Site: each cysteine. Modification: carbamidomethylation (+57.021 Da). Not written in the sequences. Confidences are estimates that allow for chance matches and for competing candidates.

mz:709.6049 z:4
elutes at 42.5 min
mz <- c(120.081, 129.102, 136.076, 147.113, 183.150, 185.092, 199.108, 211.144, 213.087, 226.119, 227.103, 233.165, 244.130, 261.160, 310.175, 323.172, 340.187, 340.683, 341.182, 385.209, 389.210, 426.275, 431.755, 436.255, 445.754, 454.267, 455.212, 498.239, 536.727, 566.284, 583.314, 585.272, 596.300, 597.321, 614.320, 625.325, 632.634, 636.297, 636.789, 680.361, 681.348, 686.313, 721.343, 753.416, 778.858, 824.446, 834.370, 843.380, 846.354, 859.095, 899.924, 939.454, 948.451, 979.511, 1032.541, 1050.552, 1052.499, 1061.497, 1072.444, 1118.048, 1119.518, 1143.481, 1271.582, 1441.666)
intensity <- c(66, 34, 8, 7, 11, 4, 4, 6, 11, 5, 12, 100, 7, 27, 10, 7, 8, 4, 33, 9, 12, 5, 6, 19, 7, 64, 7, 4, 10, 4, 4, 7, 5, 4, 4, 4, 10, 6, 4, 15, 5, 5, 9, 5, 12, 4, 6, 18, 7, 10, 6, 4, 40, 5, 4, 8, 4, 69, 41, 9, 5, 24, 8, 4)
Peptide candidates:
1. LFPDKLPEPLEDGLKAPECTSGMYK (very strong)
Chemical formula: C127H199N29O40S2; Precursor error: +1.2 ppm; Stretches of unproven order: L1-F2, P3-K5, P7-E8, G13-L14, P17-E18, G22-M23
Assignments: 120.081 [Imm-F], 129.102 [y1-H2O], 136.076 [Imm-Y], 147.113 [y1], 183.150 [int LP-CO], 185.092 [int PD-CO], 199.108 [int PE-CO], 211.144 [int LP], 213.087 [int PD], 227.103 [int PE], 233.165 [a2], 244.130 [int DK], 261.160 [b2], 310.175 [y2], 340.187 [int LPE], 341.182 [int PDK], 454.267 [int PDKL], 455.212 [int PLED], 498.239 [y4], 536.727 [y9(2+)], 566.284 [int PEPLE], 585.272 [y5], 632.634 [y17(3+)], 636.297 [y11(2+)], 680.361 [int PDKLPE], 686.313 [y6], 721.343 [y13(2+)], 778.858 [y14(2+)], 834.370 [y15-H2O(2+)], 843.380 [y15(2+)], 846.354 [y7], 859.095 [y23(3+)], 899.924 [y16(2+)], 948.451 [y17(2+)], 1052.499 [y19-H2O(2+)], 1061.497 [y19(2+)], 1072.444 [y9], 1118.048 [y20(2+)], 1143.481 [y10], 1271.582 [y11]

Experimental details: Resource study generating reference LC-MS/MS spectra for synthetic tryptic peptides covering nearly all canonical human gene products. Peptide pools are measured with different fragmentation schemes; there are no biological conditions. The sample: run type: standard. Precursors were fragmented using HCD. The peptides are synthetic standards.